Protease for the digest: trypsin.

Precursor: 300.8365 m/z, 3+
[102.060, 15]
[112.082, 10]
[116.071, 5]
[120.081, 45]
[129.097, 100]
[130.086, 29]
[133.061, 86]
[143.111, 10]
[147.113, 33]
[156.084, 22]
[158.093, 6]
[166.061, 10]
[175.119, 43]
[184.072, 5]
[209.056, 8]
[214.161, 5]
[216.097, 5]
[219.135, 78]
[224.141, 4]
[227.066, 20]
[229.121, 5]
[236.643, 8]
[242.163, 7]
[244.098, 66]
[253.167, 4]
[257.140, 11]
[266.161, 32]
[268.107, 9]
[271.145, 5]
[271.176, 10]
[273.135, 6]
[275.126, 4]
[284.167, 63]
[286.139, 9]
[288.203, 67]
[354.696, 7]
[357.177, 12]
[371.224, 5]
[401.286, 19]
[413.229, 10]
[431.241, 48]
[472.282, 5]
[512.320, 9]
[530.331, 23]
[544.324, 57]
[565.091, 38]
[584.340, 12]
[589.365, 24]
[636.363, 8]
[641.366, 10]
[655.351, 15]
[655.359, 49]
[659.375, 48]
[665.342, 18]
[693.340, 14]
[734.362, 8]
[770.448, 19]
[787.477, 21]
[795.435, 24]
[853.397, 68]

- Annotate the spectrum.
  y1 +K (147.113) | y3 +FH (431.241) | y4 +I (544.324) | b2 +ID (229.121) | b3 +Q (357.177) | y1-NH3 (130.086) | y2-H2O (266.161) | y3-H2O (413.229) | y5-NH3 (655.359) | imm(F) (120.081)

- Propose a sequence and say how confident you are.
  IDQIFHK - 98%

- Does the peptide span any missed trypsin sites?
  Zero.

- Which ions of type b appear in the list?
  b2 and b3.

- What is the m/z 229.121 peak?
  m/z 229.121 is due to b2, that is, the first 2 residues (ID), charge 1+.